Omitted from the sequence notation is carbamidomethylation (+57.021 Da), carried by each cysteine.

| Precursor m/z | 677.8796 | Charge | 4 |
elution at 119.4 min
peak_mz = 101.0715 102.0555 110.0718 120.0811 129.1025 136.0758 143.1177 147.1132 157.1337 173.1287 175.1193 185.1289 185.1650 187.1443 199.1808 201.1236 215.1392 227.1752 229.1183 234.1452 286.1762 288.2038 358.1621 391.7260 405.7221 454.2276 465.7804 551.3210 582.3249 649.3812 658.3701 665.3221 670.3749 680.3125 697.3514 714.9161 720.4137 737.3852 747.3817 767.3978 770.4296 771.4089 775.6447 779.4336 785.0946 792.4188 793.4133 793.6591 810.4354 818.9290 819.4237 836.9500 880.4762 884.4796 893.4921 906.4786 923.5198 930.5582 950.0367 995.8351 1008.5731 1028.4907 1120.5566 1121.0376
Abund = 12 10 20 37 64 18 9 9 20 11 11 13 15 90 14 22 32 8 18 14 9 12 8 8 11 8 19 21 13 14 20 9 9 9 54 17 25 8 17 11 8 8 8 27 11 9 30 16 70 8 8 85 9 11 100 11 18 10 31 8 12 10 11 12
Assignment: DLKPENILLDEIGHIKLTDFGLSK
Match confidence: confident
Alternative assignments: none in contention
PTMs: none; Molecular formula: C123H202N30O38; Error: +3.6 ppm; Backbone bonds with an ion: 14 of 23; Residues whose order the peaks leave open: D1-L2, K3-N6, G13-I15, T18-D19, F20-L22
Peak labels: 102.0555: immonium E, 110.0718: immonium H, 120.0811: immonium F, 129.1025: y1-H2O, 147.1132: y1, 187.1443: internal-LT-CO, 199.1808: internal-IL-CO, 201.1236: a2, 215.1392: internal-LT, 227.1752: internal-IL, 229.1183: b2, 234.1452: y2, 358.1621: internal-LDE, 405.7221: b7^2, 454.2276: internal-PENI, 551.3210: y5, 658.3701: y12^2, 697.3514: b6, 714.9161: y13^2, 767.3978: y7, 770.4296: y14-H2O^2, 779.4336: y14^2, 792.4188: b7-H2O, 793.4133: b7-NH3, 810.4354: b7, 836.9500: y15^2, 880.4762: y8, 884.4796: y16-H2O^2, 893.4921: y16^2, 923.5198: b8, 950.0367: y17^2, 1008.5731: y9

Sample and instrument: The sample was taken from Homo sapiens. Sample details: material: cultured breast cancer cells. Cleaved with trypsin. Which fragmentation method? HCD.